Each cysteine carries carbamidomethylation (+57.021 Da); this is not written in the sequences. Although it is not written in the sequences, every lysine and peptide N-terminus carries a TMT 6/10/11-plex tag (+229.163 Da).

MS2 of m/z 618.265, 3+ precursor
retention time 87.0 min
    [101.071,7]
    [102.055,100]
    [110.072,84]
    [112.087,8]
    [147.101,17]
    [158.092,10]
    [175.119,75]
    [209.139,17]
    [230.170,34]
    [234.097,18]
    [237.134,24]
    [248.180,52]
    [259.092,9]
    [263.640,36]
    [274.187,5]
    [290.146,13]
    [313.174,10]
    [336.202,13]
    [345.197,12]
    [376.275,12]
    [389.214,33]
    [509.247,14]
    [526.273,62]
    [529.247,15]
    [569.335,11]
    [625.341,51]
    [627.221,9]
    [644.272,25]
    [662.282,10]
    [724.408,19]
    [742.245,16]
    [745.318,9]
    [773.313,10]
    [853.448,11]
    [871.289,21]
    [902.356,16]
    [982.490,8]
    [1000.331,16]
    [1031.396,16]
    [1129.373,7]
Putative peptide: DS(ph)DDEEEVVHVDR [confident]
Mods: phosphorylation on S2
Calculated monoisotopic mass: 1851.7727 Da
Matched intensity: 85%
Cleavages seen: 11 of 12
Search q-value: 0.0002
Protein match: Syntaxin-1B (Stx1b, P61264)
Location: 13-25
Species: Mus musculus
Neutral mass: 1851.773 Da
Residues the ladder does not order: S2-D3
Ions assigned: 102.06: imm. E | 110.07: imm. H | 112.09: imm. R-NH3 | 158.09: y1-NH3 | 175.12: y1 | 209.14: VH-CO internal | 230.17: tag ion | 237.13: VH internal | 259.09: EE internal | 263.64: y4 2+ | 290.15: y2 | 313.17: y5 2+ | 336.20: VVH internal | 345.20: b1 | 389.21: y3 | 509.25: y4-NH3 | 526.27: y4 | 529.25: b3-H3PO4 | 625.34: y5 | 627.22: b3 | 644.27: b4-H3PO4 | 724.41: y6 | 742.25: b4 | 773.31: b5-H3PO4 | 853.45: y7 | 871.29: b5 | 902.36: b6-H3PO4 | 982.49: y8 | 1000.33: b6 | 1031.40: b7-H3PO4 | 1129.37: b7

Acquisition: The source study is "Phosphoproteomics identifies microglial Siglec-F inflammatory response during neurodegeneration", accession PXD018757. The analysed material came from Mus musculus. Proteins were proteolysed with trypsin. The experiment used HCD for fragmentation.